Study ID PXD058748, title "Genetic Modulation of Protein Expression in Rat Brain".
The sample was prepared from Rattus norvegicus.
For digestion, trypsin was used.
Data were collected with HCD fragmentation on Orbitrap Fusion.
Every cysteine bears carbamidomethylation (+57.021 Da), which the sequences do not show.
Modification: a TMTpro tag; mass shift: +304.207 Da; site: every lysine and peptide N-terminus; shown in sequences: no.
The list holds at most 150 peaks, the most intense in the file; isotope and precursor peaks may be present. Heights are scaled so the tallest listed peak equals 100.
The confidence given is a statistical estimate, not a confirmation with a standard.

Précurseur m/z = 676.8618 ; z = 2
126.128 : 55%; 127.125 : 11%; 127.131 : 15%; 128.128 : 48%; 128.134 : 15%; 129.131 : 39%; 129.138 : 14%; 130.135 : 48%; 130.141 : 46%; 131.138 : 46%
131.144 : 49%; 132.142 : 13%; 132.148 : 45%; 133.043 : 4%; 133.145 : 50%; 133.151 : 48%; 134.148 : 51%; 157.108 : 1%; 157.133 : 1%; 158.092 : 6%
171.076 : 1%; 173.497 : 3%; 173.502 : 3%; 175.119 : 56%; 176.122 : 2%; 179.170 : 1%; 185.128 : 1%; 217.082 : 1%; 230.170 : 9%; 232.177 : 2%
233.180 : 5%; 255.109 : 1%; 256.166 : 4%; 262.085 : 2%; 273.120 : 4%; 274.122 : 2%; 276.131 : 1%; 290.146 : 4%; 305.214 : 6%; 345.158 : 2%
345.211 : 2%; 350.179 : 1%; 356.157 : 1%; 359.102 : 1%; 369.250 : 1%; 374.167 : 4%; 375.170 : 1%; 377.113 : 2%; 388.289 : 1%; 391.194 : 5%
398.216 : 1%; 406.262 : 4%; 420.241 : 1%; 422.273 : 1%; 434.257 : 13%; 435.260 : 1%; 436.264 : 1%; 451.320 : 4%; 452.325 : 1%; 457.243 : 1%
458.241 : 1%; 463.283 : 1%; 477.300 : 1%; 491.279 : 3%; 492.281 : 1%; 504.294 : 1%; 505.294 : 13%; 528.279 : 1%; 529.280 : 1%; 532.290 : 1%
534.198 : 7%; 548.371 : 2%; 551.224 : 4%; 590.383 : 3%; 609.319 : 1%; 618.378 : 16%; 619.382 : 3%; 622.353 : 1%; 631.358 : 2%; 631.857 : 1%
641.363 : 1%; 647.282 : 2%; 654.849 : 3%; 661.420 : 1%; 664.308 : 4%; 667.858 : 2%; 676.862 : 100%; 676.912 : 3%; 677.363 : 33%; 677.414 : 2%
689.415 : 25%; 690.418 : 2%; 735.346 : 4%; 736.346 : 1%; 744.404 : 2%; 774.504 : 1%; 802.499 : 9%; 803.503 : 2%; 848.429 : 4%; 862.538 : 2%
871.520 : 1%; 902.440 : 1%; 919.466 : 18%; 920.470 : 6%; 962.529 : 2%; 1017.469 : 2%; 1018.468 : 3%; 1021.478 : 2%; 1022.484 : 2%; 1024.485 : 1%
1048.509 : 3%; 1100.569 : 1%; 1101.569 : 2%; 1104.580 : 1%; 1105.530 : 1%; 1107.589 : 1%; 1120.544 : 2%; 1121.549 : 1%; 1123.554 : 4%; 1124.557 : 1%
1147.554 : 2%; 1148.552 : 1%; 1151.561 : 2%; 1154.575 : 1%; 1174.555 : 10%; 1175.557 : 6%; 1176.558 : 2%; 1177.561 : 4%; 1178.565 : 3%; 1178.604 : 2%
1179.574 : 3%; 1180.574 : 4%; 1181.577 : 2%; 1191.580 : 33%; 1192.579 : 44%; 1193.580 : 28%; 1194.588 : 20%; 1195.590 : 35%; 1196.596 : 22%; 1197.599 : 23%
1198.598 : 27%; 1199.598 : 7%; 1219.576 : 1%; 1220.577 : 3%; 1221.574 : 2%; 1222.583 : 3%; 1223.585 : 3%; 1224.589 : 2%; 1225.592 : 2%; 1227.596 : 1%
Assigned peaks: 175.119 y1 | 290.146 y2 | 391.194 y3 | 551.224 y4 | 664.308 y5 | 735.346 y6 | 848.429 y7 | 919.466 y8 | 434.257 b1 | 505.294 b2 | 618.378 b3 | 689.415 b4 | 802.499 b5 | 962.529 b6 | 1178.604 b8 | 157.108 y1-H2O | 158.092 y1-NH3 | 273.120 y2-NH3 | 374.167 y3-NH3 | 534.198 y4-NH3 | 647.282 y5-NH3 | 902.440 y8-NH3 | 406.262 a1 | 477.300 a2 | 590.383 a3 | 661.420 a4 | 774.504 a5 | 667.858 parent-H2O++ | 676.862 parent++ | 157.133 internal-AL-CO | 185.128 internal-AL | 217.082 internal-TD | 256.166 internal-ALA | 262.085 internal-CT | 274.122 internal-LC | 345.158 internal-ALC | 359.102 internal-CTD-H2O | 369.250 internal-ALAL | 375.170 internal-LCT | 377.113 internal-CTD | 458.241 internal-LALC | 133.043 imm C(cam) | 305.214 intact tag | 126.128 tag reporter | 127.125 tag reporter | 127.131 tag reporter | 128.128 tag reporter | 128.134 tag reporter | 129.131 tag reporter | 129.138 tag reporter | 130.135 tag reporter | 130.141 tag reporter | 131.138 tag reporter | 131.144 tag reporter | 132.142 tag reporter | 132.148 tag reporter | 133.145 tag reporter | 133.151 tag reporter | 134.148 tag reporter | 176.122 y1 13C | 435.260 b1 13C | 619.382 b3 13C | 677.363 parent++ 13C | 690.418 b4 13C | 736.346 y6 13C | 803.503 b5 13C | 920.470 y8 13C
Putative IDs:
#1 EALALCTDR (high)
Monoisotopic mass: 1351.7090 Da
Precursor mass error: +0.0 ppm
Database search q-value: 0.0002